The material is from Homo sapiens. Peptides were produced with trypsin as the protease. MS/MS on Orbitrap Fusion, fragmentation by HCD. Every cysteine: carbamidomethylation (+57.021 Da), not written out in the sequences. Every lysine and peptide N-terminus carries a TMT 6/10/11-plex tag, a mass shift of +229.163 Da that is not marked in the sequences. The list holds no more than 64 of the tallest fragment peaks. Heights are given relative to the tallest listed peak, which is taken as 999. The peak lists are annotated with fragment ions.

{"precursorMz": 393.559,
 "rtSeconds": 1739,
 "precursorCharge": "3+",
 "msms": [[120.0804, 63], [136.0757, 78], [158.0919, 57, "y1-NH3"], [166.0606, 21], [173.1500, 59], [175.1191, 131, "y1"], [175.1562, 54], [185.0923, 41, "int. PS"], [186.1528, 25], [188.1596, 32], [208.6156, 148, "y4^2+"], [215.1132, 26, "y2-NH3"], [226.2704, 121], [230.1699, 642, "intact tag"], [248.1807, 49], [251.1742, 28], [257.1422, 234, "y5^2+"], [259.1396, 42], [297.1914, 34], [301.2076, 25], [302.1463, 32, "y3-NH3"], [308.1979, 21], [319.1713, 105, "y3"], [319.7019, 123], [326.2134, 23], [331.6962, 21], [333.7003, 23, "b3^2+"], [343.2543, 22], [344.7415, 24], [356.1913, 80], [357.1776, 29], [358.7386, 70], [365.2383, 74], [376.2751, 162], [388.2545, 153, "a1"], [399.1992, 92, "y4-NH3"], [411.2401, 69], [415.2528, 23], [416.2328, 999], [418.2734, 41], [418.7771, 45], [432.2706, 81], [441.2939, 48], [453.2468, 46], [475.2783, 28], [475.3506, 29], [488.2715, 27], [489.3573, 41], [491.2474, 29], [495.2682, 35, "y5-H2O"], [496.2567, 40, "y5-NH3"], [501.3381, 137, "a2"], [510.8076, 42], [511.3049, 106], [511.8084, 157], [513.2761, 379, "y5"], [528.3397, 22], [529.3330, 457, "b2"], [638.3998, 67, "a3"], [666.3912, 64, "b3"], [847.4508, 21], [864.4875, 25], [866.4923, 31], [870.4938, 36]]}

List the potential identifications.
WIHPPSGR
Probability correct: 99%

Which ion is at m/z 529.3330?
At m/z 529.3330: b2, corresponding to the first 2 residues (WI), charge 1+.

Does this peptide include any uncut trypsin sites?
None present.

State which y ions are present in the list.
y1, y3, y4 and y5.

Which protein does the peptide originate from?
Adenylate kinase 4, mitochondrial (AK4, P27144), residues 127 to 134.